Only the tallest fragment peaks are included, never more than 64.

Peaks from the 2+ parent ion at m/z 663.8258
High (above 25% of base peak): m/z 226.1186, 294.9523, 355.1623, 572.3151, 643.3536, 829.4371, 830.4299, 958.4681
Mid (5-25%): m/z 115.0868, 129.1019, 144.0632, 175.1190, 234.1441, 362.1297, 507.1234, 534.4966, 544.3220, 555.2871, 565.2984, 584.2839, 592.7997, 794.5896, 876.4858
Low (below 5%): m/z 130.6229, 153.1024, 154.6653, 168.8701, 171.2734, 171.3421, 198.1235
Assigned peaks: b1 (144.0632) | y1 (175.1190) | int PQ-CO (198.1235) | int PQ (226.1186) | int PQE (355.1623) | y5-NH3 (555.2871) | y5 (572.3151) | y6 (643.3536) | y7 (829.4371) | y8 (958.4681)
Call: (ac)-TPQEWAPQTAR [secure, 99%]
Modified residues: acetylation on the N-terminus; Chemical formula: C58H87N17O19; Calculated mass: 1325.6364 Da; Precursor error: +0.5 ppm; Bonds covered: 6 of 10; Taxon: Homo sapiens; Measured neutral mass: 1325.637 Da; Order not shown by the fragments: P2-Q3, P7-A10

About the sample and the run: This one is from Homo sapiens. Protease used: trypsin. Method used for fragmentation: HCD.